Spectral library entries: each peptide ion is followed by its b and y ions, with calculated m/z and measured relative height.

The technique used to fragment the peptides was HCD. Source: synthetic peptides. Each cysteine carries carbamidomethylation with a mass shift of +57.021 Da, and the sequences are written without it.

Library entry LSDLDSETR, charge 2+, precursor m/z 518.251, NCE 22
mass_to_charge: 922.411 rel: 57 label: y8
mass_to_charge: 835.379 rel: 100 label: y7
mass_to_charge: 760.336 rel: 2 label: b7
mass_to_charge: 720.352 rel: 32 label: y6
mass_to_charge: 631.293 rel: 2 label: b6
mass_to_charge: 607.268 rel: 87 label: y5
mass_to_charge: 544.261 rel: 17 label: b5
mass_to_charge: 492.241 rel: 39 label: y4
mass_to_charge: 461.709 rel: 10 label: y8++
mass_to_charge: 429.234 rel: 20 label: b4
mass_to_charge: 418.193 rel: 8 label: y7++
mass_to_charge: 405.209 rel: 7 label: y3
mass_to_charge: 360.680 rel: 1 label: y6++
mass_to_charge: 316.150 rel: 57 label: b3
mass_to_charge: 276.167 rel: 14 label: y2
mass_to_charge: 201.123 rel: 95 label: b2
mass_to_charge: 175.119 rel: 4 label: y1

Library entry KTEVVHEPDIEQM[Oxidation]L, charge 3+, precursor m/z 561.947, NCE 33
mass_to_charge: 1277.637 rel: 8 label: b11
mass_to_charge: 1148.595 rel: 5 label: b10
mass_to_charge: 1035.510 rel: 9 label: b9
mass_to_charge: 920.484 rel: 2 label: b8
mass_to_charge: 823.431 rel: 27 label: b7
mass_to_charge: 703.352 rel: 44 label: b12++
mass_to_charge: 694.388 rel: 22 label: b6
mass_to_charge: 639.322 rel: 100 label: b11++
mass_to_charge: 574.801 rel: 84 label: b10++
mass_to_charge: 557.329 rel: 24 label: b5
mass_to_charge: 518.259 rel: 99 label: b9++
mass_to_charge: 460.745 rel: 3 label: b8++
mass_to_charge: 458.261 rel: 8 label: b4
mass_to_charge: 412.219 rel: 34 label: b7++
mass_to_charge: 407.196 rel: 2 label: y3
mass_to_charge: 359.193 rel: 3 label: b3
mass_to_charge: 347.698 rel: 34 label: b6++
mass_to_charge: 279.137 rel: 38 label: y2
mass_to_charge: 230.150 rel: 6 label: b2
mass_to_charge: 132.102 rel: 51 label: y1

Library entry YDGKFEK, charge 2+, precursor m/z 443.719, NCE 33
mass_to_charge: 740.325 rel: 4 label: b6
mass_to_charge: 723.367 rel: 100 label: y6
mass_to_charge: 611.282 rel: 6 label: b5
mass_to_charge: 608.340 rel: 79 label: y5
mass_to_charge: 551.319 rel: 9 label: y4
mass_to_charge: 464.214 rel: 2 label: b4
mass_to_charge: 423.224 rel: 66 label: y3
mass_to_charge: 362.187 rel: 9 label: y6++
mass_to_charge: 336.119 rel: 2 label: b3
mass_to_charge: 304.674 rel: 11 label: y5++
mass_to_charge: 279.098 rel: 21 label: b2
mass_to_charge: 276.155 rel: 23 label: y2
mass_to_charge: 147.113 rel: 53 label: y1

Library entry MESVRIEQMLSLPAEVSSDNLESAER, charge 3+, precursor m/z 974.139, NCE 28
mass_to_charge: 1813.919 rel: 2 label: b16
mass_to_charge: 1714.850 rel: 3 label: b15
mass_to_charge: 1703.808 rel: 5 label: y16
mass_to_charge: 1616.776 rel: 3 label: y15
mass_to_charge: 1585.808 rel: 3 label: b14
mass_to_charge: 1503.692 rel: 100 label: y14
mass_to_charge: 1417.718 rel: 82 label: b12
mass_to_charge: 1406.639 rel: 14 label: y13
mass_to_charge: 1335.602 rel: 23 label: y12
mass_to_charge: 1304.634 rel: 25 label: b11
mass_to_charge: 1237.613 rel: 2 label: y22++
mass_to_charge: 1217.602 rel: 16 label: b10
mass_to_charge: 1206.560 rel: 43 label: y11
mass_to_charge: 1159.563 rel: 3 label: y21++
mass_to_charge: 1107.491 rel: 97 label: y10
mass_to_charge: 1104.518 rel: 22 label: b9
mass_to_charge: 1020.459 rel: 43 label: y9
mass_to_charge: 973.477 rel: 28 label: b8
mass_to_charge: 933.427 rel: 22 label: y8
mass_to_charge: 845.419 rel: 11 label: b7
mass_to_charge: 818.400 rel: 24 label: y7
mass_to_charge: 808.892 rel: 6 label: y15++
mass_to_charge: 757.889 rel: 2 label: b13++
mass_to_charge: 752.350 rel: 52 label: y14++
mass_to_charge: 716.376 rel: 5 label: b6
mass_to_charge: 709.363 rel: 2 label: b12++
mass_to_charge: 704.357 rel: 10 label: y6
mass_to_charge: 652.820 rel: 13 label: b11++
mass_to_charge: 609.305 rel: 6 label: b10++
mass_to_charge: 603.784 rel: 2 label: y11++
mass_to_charge: 603.292 rel: 5 label: b5
mass_to_charge: 591.273 rel: 15 label: y5
mass_to_charge: 552.762 rel: 12 label: b9++
mass_to_charge: 487.242 rel: 19 label: b8++
mass_to_charge: 462.231 rel: 24 label: y4
mass_to_charge: 423.213 rel: 2 label: b7++
mass_to_charge: 375.199 rel: 5 label: y3
mass_to_charge: 348.122 rel: 2 label: b3
mass_to_charge: 304.162 rel: 4 label: y2
mass_to_charge: 261.090 rel: 8 label: b2
mass_to_charge: 175.119 rel: 11 label: y1

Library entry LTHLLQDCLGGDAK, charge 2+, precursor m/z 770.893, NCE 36
mass_to_charge: 1326.647 rel: 8 label: y12
mass_to_charge: 1189.588 rel: 19 label: y11
mass_to_charge: 1076.504 rel: 53 label: y10
mass_to_charge: 963.420 rel: 27 label: y9
mass_to_charge: 835.361 rel: 24 label: y8
mass_to_charge: 720.334 rel: 26 label: y7
mass_to_charge: 714.351 rel: 18 label: y13++
mass_to_charge: 663.827 rel: 9 label: y12++
mass_to_charge: 578.366 rel: 9 label: b5
mass_to_charge: 465.282 rel: 33 label: b4
mass_to_charge: 447.220 rel: 41 label: y5
mass_to_charge: 390.198 rel: 10 label: y4
mass_to_charge: 352.198 rel: 100 label: b3
mass_to_charge: 333.177 rel: 12 label: y3
mass_to_charge: 218.150 rel: 52 label: y2
mass_to_charge: 147.113 rel: 42 label: y1